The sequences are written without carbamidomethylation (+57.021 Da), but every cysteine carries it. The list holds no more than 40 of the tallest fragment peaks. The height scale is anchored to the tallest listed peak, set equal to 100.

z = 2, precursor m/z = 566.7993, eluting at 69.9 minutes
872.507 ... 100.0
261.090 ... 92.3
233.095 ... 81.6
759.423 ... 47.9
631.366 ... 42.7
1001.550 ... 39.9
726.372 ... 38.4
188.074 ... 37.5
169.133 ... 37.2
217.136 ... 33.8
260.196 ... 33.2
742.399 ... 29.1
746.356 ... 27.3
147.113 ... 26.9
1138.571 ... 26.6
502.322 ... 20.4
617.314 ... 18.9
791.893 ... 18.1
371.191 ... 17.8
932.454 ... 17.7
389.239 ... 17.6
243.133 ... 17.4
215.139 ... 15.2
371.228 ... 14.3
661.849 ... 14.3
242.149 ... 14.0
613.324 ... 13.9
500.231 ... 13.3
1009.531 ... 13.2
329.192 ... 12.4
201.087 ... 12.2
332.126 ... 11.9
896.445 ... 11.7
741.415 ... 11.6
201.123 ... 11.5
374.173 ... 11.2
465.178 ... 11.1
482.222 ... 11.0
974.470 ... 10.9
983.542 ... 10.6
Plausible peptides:
1) MEIQEIQ(deam)LK 50%
2) MELQEIQ(deam)LK 50%
I/L variants: identical fragment masses.
Precursor neutral mass: 1131.584 Da
Peak identities (top candidate): 872.507 = y7, 261.090 = b2, 233.095 = a2, 759.423 = y6, 631.366 = y5, 1001.550 = y8, 260.196 = y2, 742.399 = y6-NH3, 147.113 = y1, 502.322 = y4, 371.191 = internal-EIQ, 389.239 = y3, 243.133 = internal-EI, 215.139 = internal-EI-CO, 371.228 = y3-H2O, 242.149 = internal-IQ, 500.231 = internal-EIQE, 741.415 = y6-H2O, 374.173 = b3, 983.542 = y8-H2O

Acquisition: Sampled organism(s): Homo sapiens. Sample conditions: strain: NB4; material: cells; medium: RPMI-1640; method: label-free nanoLC-MS/MS, Q Exactive, Top10 HCD. The proteins had been digested by trypsin. The fragments were produced by HCD.